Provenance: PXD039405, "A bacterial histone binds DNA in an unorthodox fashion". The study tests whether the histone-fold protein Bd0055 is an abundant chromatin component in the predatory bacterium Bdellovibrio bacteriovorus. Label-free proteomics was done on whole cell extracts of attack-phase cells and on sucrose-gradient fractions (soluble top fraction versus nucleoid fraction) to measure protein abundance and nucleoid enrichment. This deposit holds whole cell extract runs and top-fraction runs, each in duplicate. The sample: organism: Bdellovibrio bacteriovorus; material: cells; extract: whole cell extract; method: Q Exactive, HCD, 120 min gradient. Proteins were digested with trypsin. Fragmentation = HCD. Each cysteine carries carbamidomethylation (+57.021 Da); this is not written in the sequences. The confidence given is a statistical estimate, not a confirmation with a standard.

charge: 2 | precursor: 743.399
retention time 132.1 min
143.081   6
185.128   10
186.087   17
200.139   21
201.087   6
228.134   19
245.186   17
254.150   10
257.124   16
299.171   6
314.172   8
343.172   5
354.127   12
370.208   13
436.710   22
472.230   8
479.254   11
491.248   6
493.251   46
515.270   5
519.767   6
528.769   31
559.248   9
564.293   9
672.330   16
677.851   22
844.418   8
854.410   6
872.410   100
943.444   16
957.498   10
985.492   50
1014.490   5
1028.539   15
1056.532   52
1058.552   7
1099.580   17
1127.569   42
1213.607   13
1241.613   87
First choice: GERSELAELAANIL (0.99)
Molecular formula: C63H108N18O23; Monoisotopic mass: 1484.7835 Da; Backbone bonds with an ion: 9 of 13; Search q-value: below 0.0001; Observed mass: 1484.783 Da
Interpreted peaks:
m/z 143.081: internal AA
m/z 185.128: internal LA
m/z 186.087: internal AN
m/z 200.139: internal NI-CO
m/z 201.087: internal AE
m/z 228.134: internal NI
m/z 245.186: y2+
m/z 257.124: internal AAN
m/z 299.171: internal ANI
m/z 314.172: internal ELA
m/z 343.172: b3+
m/z 370.208: internal LAAN
m/z 436.710: b8++
m/z 493.251: b9++
m/z 519.767: b10-H2O++
m/z 528.769: b10++
m/z 559.248: b5+
m/z 564.293: b11++
m/z 672.330: b6+
m/z 677.851: b13++
m/z 844.418: a8+
m/z 872.410: b8+
m/z 957.498: a9+
m/z 985.492: b9+
m/z 1028.539: a10+
m/z 1056.532: b10+
m/z 1099.580: a11+
m/z 1127.569: b11+
m/z 1241.613: b12+